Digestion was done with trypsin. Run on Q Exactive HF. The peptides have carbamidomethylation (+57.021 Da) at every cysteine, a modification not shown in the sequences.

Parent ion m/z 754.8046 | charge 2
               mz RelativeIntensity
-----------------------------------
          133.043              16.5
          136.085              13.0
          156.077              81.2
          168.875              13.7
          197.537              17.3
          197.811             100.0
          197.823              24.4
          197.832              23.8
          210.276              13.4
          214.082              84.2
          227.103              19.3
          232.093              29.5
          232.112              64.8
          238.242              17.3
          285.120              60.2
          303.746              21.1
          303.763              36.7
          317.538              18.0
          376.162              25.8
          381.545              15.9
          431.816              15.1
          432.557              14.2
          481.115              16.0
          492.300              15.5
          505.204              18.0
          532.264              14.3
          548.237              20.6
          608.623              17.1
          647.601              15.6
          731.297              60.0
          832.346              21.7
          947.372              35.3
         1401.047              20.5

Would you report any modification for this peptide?
Negative.

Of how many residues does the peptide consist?
The peptide is 14 residues long.

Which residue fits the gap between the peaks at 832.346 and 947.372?
The distance between the peaks is 115.026, which fits the residue mass of aspartate (D), 115.027.

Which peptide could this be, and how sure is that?
#1 SGSACVDTPEEGYH (prob. 99%)

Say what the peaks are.
133.043	immonium C(cam)
156.077	y(1)
214.082	b(3)-H2O
227.103	int. PE
232.093	b(3)
285.120	b(4)-H2O
376.162	y(3)
505.204	y(4)
731.297	y(6)
832.346	y(7)
947.372	y(8)

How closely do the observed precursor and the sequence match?
By calculation the m/z is 754.8015, which means an error of +4.0 ppm.

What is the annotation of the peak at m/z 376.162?
That's y(3) at m/z 376.162, in other words the last 3 residues (GYH), charge 1+.

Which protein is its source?
Serotransferrin (TF, P27425), residues 437 to 450.